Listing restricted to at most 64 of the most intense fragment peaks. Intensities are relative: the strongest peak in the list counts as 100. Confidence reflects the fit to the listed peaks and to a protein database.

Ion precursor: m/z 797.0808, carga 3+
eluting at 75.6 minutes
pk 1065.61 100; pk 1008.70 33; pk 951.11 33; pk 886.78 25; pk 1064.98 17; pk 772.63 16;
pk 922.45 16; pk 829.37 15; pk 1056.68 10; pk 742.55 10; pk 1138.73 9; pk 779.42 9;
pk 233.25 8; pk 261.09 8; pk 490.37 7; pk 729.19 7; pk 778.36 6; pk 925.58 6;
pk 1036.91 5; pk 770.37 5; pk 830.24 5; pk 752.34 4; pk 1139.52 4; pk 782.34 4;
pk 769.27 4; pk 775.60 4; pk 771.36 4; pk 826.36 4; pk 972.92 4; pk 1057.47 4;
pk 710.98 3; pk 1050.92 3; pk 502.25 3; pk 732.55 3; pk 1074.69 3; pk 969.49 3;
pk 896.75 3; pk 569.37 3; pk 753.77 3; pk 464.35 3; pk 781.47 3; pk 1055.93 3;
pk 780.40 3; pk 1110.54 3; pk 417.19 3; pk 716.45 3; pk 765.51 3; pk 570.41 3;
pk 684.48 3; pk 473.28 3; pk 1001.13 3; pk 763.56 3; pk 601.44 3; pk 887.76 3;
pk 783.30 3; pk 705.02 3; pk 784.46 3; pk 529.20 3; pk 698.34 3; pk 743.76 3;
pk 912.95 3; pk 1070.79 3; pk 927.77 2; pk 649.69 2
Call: IFNNGADLSGITEENAPLK[Carboxymethyl]LSK
Conf.: 0.60
Close rivals: IFNNGADLSGITEENAPLKLSK[Carboxymethyl] [0.05]
The fragments leave the site open.
Marked peaks (top candidate): 233.25: a2, 261.09: b2, 772.63: y14²⁺, 779.42: b15-H2O²⁺, 829.37: y15²⁺, 886.78: y16²⁺, 922.45: y17²⁺, 951.11: y18²⁺, 1064.98: y20²⁺, 1138.73: y21²⁺

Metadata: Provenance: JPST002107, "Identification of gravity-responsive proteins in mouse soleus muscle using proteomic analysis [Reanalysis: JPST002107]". The sample derives from Mus musculus. Peptides were generated by digestion with trypsin. Spectra from LTQ Orbitrap Elite. MS2 resolution: low (0.5 m/z tolerance).